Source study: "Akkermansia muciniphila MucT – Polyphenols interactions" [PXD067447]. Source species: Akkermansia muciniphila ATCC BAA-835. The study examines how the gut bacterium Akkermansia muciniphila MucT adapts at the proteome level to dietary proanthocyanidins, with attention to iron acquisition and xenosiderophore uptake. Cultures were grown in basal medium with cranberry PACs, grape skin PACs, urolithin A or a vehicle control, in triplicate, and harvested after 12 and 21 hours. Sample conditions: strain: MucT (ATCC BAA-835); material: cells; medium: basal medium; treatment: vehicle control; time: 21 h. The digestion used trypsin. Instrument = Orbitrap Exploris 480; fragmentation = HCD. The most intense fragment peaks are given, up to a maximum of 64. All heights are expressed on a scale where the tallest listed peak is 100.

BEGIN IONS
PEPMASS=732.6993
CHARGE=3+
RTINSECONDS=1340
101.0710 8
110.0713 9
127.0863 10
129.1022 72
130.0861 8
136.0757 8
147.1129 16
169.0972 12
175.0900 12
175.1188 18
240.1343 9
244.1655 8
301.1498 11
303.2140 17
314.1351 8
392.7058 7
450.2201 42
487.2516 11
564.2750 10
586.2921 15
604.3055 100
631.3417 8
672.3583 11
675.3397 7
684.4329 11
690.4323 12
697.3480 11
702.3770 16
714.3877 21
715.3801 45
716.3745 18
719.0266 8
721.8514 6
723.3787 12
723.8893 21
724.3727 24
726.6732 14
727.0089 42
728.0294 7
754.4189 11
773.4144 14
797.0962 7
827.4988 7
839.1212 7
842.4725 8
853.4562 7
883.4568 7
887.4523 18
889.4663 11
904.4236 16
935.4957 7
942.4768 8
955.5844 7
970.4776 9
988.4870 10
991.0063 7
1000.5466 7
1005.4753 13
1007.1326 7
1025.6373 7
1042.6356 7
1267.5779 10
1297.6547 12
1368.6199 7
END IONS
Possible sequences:
#1 VGRAERDDVEWEHVELTR - 0.90
Modifications: none; Error: +1.9 ppm; From protein: Uncharacterized protein (Amuc_0570, B2UPD0); Species: Akkermansia muciniphila; Residues whose order the peaks leave open: V1-D7, V9-E10, H13-E15, L16-T17
Peaks accounted for:
immonium H	110.0713
a2	129.1022
y1	175.1188
b7++	392.7058
b8++	450.2201
b10++	564.2750
y6	754.4189
y7	883.4568
b15++	904.4236
y10	1297.6547